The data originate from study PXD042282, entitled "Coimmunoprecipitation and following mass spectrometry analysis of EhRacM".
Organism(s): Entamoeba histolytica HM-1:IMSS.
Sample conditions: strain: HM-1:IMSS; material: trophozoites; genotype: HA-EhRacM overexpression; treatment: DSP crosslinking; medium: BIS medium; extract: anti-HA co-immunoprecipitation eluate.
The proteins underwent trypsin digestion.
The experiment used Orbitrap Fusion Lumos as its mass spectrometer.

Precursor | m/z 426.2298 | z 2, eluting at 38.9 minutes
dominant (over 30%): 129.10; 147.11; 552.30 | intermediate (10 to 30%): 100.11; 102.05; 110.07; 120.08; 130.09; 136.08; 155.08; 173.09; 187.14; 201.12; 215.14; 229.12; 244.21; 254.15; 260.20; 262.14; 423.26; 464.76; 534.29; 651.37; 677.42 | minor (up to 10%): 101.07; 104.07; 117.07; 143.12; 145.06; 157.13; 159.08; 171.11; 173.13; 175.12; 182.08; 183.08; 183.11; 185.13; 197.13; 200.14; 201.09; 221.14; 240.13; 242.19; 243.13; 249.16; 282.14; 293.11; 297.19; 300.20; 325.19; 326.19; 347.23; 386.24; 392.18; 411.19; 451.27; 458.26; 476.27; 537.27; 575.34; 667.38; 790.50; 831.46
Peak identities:
ion	m/z
a1	102.05
y1-H2O	129.10
y1-NH3	130.09
immonium Y	136.08
y1	147.11
a2	173.09
b2-H2O	183.08
b2	201.09
y2-H2O	242.19
y2	260.20
b3-H2O	282.14
y5^2	326.19
internal VEY	392.18
b4-H2O	411.19
y3	423.26
y4-H2O	534.29
y4	552.30
y5	651.37
Proposed peptide: EAVEYLK
Match confidence: 99%
Lower-ranked matches: none in contention
PTMs: none; Molecular formula: C39H62N8O13; Precursor mass error: +1.7 ppm; Share of listed intensity explained: 49%; Backbone bonds with an ion: 5 of 6; Protein's organism: Entamoeba histolytica; Neutral mass: 850.445 Da; Order not fixed by the main ion series: E1-A2